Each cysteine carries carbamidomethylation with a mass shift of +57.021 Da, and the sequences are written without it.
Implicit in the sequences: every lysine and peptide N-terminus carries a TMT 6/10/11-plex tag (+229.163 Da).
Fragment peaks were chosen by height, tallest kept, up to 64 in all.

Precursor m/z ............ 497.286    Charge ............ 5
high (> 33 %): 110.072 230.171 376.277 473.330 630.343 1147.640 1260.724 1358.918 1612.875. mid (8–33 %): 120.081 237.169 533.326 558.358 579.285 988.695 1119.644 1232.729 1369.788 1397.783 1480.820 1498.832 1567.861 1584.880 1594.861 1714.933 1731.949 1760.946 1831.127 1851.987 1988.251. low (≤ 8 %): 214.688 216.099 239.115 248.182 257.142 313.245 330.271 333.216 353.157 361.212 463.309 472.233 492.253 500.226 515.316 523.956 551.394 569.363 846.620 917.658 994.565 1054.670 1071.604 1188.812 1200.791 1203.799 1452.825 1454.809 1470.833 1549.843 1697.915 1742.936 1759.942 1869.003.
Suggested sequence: MMSPNKLHTNFHIPK
Estimated confidence: very strong, 99%
Molecular formula: C104[13C]12H187N26[15N]3O26S2
Calculated mass: 2481.3957 Da
Backbone bonds with an ion: 11 of 14
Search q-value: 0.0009
Protein: Tyrosine-protein kinase BAZ1B (BAZ1B, Q9UIG0)
Measured neutral mass: 2481.394 Da
Order not fixed by the main ion series: P4-K6, H12-I13
Fragment assignments: 110.07 (Imm-H) | 120.08 (Imm-F) | 216.10 (TN internal) | 230.17 (intact tag) | 237.17 (y2²⁺) | 239.12 (HT internal) | 333.22 (a1) | 353.16 (HTN internal) | 361.21 (b1) | 376.28 (y1) | 473.33 (y2) | 492.25 (b2) | 500.23 (HTNF internal) | 569.36 (PNK internal) | 579.29 (b3) | 1119.64 (a6) | 1147.64 (b6) | 1232.73 (a7) | 1260.72 (b7) | 1369.79 (a8) | 1397.78 (b8) | 1470.83 (a9) | 1480.82 (b9-H2O) | 1498.83 (b9) | 1584.88 (a10) | 1594.86 (b10-H2O) | 1612.88 (b10) | 1731.95 (a11) | 1759.94 (b11) | 1760.95 (b11 M+1)

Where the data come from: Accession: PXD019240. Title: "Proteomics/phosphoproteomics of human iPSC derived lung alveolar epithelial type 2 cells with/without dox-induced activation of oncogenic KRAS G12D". The sample analysed here came from Homo sapiens. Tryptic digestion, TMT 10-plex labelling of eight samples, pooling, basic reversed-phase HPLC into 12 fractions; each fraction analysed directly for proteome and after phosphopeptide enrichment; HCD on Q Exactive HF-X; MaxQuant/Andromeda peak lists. Conditions of this sample: strain: iPSC line with NKX2-1 GFP and SFTPC tdTomato reporters; material: iPSC-derived alveolar epithelial type 2 cells; genotype: doxycycline-inducible KRAS G12D in AAVS1; extract: whole proteome; tmt mix: doxycycline vs vehicle. Digestion: trypsin. Mass spectrometer: Q Exactive HF-X. These are deconvoluted peaks, so an ion of higher charge, the precursor included, can appear at its 1+ m/z.